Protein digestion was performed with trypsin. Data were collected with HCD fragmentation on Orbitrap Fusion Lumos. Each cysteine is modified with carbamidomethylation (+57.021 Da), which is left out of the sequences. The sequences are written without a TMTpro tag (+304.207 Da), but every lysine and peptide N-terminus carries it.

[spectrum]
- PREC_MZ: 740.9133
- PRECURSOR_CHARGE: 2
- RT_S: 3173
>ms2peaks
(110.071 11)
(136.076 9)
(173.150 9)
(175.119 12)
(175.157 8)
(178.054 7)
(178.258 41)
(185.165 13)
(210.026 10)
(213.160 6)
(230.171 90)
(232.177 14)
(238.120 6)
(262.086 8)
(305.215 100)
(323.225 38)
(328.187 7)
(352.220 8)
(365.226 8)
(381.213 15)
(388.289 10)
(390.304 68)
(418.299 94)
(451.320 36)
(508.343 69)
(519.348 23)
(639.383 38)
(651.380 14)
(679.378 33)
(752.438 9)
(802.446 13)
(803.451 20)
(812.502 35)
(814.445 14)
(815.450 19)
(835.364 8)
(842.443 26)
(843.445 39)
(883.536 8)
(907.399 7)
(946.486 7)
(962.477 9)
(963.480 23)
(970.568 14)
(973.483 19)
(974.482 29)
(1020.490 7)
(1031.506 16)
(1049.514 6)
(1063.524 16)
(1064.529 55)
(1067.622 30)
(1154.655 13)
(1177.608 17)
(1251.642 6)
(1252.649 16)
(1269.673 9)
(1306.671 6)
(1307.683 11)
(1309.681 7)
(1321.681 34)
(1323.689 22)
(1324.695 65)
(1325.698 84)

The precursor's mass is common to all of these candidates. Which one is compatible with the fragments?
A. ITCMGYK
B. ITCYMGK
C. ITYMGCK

B fits best. Matched b and y ions: 7 for A, 11 for B and 5 for C.

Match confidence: 99%
Assigned peaks: y(1) +K (451.320); y(2) +G (508.343); y(3) +M (639.383); y(4) +Y (802.446); y(5) +C (962.477); y(6) +T (1063.524); b(1) +I (418.299); b(2) +T (519.348); b(3) +C (679.378); b(4) +Y (842.443); b(5) +M (973.483); a(1) (390.304); a(3) (651.380); a(4) (814.445); immonium Y (136.076); cleaved tag (305.215)